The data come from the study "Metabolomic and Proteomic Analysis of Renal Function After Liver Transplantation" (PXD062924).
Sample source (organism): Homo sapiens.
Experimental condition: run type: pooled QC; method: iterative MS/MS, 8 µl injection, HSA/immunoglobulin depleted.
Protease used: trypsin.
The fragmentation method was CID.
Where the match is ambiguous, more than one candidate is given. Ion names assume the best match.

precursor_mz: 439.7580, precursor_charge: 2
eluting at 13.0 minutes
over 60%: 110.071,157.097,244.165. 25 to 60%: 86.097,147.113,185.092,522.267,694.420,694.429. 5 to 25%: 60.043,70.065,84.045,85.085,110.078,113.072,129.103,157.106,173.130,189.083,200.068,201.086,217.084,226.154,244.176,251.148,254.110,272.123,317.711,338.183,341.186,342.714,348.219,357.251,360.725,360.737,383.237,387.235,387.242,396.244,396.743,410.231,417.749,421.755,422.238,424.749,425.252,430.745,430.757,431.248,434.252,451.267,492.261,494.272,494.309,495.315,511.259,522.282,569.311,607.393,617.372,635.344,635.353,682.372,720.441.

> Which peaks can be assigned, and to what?
147.113  y(1)
244.165  y(2)
694.420  y(6)
396.244  y(7)^2
185.092  b(2)
635.353  b(6)
129.103  y(1)-H2O
226.154  y(2)-H2O
387.235  y(7)-H2O^2
157.097  a(2)
430.757  precursor-H2O^2
431.248  precursor-NH3^2
338.183  IHS internal
451.267  IIHS internal
70.065  imm(P)
86.097  imm(L/I)
110.071  imm(H)

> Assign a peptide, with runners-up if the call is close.
SPIIHSPK (prob. 85%)

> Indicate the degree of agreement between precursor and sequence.
Calculation gives m/z 439.7584, hence an error of -0.8 ppm.